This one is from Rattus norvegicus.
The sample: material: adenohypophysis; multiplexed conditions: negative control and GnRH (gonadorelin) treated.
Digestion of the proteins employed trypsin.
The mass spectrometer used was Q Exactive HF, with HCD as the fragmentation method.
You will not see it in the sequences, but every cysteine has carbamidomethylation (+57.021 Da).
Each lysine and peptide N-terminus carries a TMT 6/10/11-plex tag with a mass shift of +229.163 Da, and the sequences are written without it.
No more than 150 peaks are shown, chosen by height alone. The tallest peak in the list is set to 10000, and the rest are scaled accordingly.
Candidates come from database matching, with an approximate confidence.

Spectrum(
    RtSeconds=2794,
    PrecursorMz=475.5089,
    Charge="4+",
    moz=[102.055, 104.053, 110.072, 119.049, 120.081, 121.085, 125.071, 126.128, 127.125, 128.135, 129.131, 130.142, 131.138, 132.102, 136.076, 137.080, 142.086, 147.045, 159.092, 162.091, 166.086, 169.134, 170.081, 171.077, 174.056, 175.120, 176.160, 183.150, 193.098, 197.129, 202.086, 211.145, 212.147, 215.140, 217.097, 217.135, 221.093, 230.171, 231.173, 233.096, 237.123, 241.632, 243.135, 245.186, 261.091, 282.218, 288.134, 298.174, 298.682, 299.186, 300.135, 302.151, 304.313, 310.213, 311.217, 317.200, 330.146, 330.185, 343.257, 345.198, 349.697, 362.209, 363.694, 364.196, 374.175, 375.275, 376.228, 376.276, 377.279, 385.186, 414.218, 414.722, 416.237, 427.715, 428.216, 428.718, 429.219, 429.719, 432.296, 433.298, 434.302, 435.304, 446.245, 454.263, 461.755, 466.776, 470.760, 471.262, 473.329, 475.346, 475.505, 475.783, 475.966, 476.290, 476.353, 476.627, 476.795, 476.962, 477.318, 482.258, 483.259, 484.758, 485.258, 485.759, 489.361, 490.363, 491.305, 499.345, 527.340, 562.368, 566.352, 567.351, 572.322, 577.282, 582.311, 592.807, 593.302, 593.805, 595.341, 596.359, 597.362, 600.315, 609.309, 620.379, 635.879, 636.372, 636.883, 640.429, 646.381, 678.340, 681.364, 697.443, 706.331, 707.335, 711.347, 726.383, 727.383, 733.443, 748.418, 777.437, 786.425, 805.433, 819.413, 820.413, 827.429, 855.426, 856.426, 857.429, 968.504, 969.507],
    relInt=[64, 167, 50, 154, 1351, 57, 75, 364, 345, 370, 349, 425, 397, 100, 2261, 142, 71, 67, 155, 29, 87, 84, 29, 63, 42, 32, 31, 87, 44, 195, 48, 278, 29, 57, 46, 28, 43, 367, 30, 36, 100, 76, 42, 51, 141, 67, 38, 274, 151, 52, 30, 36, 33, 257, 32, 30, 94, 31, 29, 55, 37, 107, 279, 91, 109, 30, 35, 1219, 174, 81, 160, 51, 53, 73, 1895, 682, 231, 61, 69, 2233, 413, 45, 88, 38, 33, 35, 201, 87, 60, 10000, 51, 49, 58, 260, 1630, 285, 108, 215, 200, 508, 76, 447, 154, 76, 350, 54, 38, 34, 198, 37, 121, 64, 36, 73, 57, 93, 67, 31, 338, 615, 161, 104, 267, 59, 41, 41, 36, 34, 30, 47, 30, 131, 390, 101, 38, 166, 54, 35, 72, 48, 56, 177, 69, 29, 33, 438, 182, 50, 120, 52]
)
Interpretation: DHIMEIFSTYGK
Confidence in the match: 99%
Chemical formula: C81[13C]8H137N17[15N]2O24S
Monoisotopic mass: 1898.0014 Da
Explained intensity: 49%
Bond coverage: 9 of 11
Observed mass: 1898.006 Da
Stretches of unproven order: F7-T9
Fragment annotation: 376.276 y1; 433.298 y2; 596.359 y3; 298.682 y3 2+; 345.198 b1; 482.258 b2; 241.632 b2 2+; 595.341 b3; 298.174 b3 2+; 726.383 b4; 363.694 b4 2+; 855.426 b5; 428.216 b5 2+; 968.504 b6; 484.758 b6 2+; 592.807 b8-H2O 2+; 317.200 a1; 454.263 a2; 827.429 a5; 475.505 precursor 4+; 193.098 int(YG-CO); 215.140 int(EI-CO); 221.093 int(YG); 233.096 int(ME-CO); 243.135 int(EI); 261.091 int(ME); 374.175 int(IME); 102.055 immonium E; 104.053 immonium M; 110.072 immonium H; 120.081 immonium F; 136.076 immonium Y; 230.171 cleaved tag; 126.128 reporter; 127.125 reporter; 128.135 reporter; 129.131 reporter; 130.142 reporter; 131.138 reporter; 121.085 immonium F 13C; 137.080 immonium Y 13C; 231.173 cleaved tag 13C; 299.186 y3 2+ 13C; 364.196 b4 2+ 13C; 377.279 y1 13C; 428.718 b5 2+ 13C; 429.219 b5 2+ 13C2; 429.719 b5 2+ 13C3; 434.302 y2 13C; 435.304 y2 13C2; 483.259 b2 13C; 485.258 b6 2+ 13C; 485.759 b6 2+ 13C2; 597.362 y3 13C; 727.383 b4 13C; 856.426 b5 13C; 857.429 b5 13C2; 969.507 b6 13C